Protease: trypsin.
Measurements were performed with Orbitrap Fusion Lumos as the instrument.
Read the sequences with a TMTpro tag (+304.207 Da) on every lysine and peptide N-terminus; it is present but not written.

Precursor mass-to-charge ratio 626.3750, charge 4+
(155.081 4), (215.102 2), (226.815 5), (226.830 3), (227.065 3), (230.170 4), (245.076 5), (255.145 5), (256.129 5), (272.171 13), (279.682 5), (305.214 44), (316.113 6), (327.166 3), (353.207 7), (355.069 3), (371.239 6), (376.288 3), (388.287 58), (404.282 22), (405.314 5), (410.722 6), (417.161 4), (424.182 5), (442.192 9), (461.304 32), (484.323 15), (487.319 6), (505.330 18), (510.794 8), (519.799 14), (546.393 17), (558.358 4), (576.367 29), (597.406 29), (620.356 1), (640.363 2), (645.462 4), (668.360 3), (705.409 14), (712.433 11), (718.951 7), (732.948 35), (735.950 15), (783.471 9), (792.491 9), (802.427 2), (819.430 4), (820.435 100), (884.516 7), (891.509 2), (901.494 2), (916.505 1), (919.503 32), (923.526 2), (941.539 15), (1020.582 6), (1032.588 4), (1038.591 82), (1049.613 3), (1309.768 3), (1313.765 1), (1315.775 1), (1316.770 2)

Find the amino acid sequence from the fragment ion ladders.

The precursor is at m/z 626.3750, its charge is 4+, and its neutral mass is 2501.471 Da.

Take water plus a proton (19.018) as the start and read the y series from the C-terminus:
y2 272.171: +253.153 = a gap consistent with P + R
y3 371.239: +99.068 = V
y4 484.323: +113.084 = L/I
y5 597.406: +113.083 = L/I
y6 712.433: +115.027 = D
y7 783.471: +71.038 = A
y8 884.516: +101.045 = T
y9 941.539: +57.023 = G
y10 1038.591: +97.052 = P
Beyond the last y ion, up to the whole peptide (MH+): 1463.89 = residues left unassigned

b series, N-terminal residue first, counted from a proton (1.007):
b1 404.282: +403.275 = V with the terminal +304.21
b2 505.330: +101.048 = T
b3 576.367: +71.037 = A
b4 705.409: +129.042 = E
b5 820.435: +115.026 = D
b6 919.503: +99.068 = V
b7 1032.588: +113.085 = L/I

Joining the ladders at b 1032.588 and y 1038.591: 432.31 = K(+304.21)

These steps get as far as VTAEDVLKPGTADLLV<253.153>, leaving the gaps open. I and L are not distinguished.

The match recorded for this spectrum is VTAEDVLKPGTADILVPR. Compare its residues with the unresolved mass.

253.153 Da is PR, whose residues add up to 253.154.
The whole peptide comes to 2501.471 Da, against 2501.471 measured.

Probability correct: 0.99
Peak assignments: PG internal = 155.081 | DV internal = 215.102 | ED-H2O internal = 227.065 | ED internal = 245.076 | y2-NH3 = 255.145 | PGT internal = 256.129 | y2 = 272.171 | intact tag = 305.214 | AED internal = 316.113 | PGTA internal = 327.166 | y3 = 371.239 | a1 = 376.288 | b1 = 404.282 | TAED internal = 417.161 | PGTAD internal = 442.192 | y4 = 484.323 | b2-H2O = 487.319 | b2 = 505.330 | y10-H2O^2 = 510.794 | y10^2 = 519.799 | LK internal = 546.393 | b3-H2O = 558.358 | b3 = 576.367 | y5 = 597.406 | VLK internal = 645.462 | b4 = 705.409 | y6 = 712.433 | b8^2 = 732.948 | y11^2 = 735.950 | y7 = 783.471 | y12^2 = 792.491 | b5-H2O = 802.427 | b5 = 820.435 | y8 = 884.516 | a6 = 891.509 | b6-H2O = 901.494 | b6 = 919.503 | y9-H2O = 923.526 | y9 = 941.539 | y10-H2O = 1020.582 | b7 = 1032.588 | y10 = 1038.591